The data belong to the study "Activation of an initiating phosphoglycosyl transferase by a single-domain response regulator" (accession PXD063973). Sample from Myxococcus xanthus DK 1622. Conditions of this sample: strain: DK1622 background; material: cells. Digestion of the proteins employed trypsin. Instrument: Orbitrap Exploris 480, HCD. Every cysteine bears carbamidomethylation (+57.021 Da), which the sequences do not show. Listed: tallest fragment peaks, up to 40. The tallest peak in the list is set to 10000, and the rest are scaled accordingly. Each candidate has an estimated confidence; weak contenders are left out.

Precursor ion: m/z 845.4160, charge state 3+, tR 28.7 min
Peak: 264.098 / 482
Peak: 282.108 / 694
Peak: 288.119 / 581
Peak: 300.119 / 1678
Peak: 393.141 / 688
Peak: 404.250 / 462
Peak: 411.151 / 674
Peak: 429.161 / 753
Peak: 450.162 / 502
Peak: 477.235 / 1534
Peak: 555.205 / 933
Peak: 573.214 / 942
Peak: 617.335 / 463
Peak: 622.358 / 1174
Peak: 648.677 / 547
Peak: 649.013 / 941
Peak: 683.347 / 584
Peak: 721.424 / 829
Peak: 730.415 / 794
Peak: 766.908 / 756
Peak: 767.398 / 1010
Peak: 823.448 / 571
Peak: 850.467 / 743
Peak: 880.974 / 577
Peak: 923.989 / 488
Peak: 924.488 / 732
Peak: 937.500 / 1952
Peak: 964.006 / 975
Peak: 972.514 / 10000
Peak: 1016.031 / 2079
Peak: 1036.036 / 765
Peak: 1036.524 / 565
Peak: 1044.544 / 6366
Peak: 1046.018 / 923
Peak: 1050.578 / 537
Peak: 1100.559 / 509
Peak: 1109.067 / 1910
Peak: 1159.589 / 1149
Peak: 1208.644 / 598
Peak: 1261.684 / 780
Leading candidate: ESTEGSPSNLRDPNLSEVFASGIK
Match confidence: 0.70
Close rivals: ESTEGSPSNLRDPNLSEVFASGLK - 0.30
The I/L forms fit the peaks equally well.
Neutral mass: 2533.226 Da
Identified fragments (best match): internal-TEG = 288.119, b3-H2O = 300.119, y4 = 404.250, b4-H2O = 429.161, b6-H2O = 573.214, y6 = 622.358, internal-PSNLRD = 683.347, y7 = 721.424, y14++ = 766.908, y15++ = 823.448, y8 = 850.467, y17++ = 923.989, y17++ 13C = 924.488, y9 = 937.500, y18-NH3++ = 964.006, y18++ = 972.514, y19++ = 1016.031, y20-NH3++ = 1036.036, y20++ = 1044.544, y10 = 1050.578, y21-NH3++ = 1100.559, y21++ = 1109.067, y22++ = 1159.589, y12 = 1261.684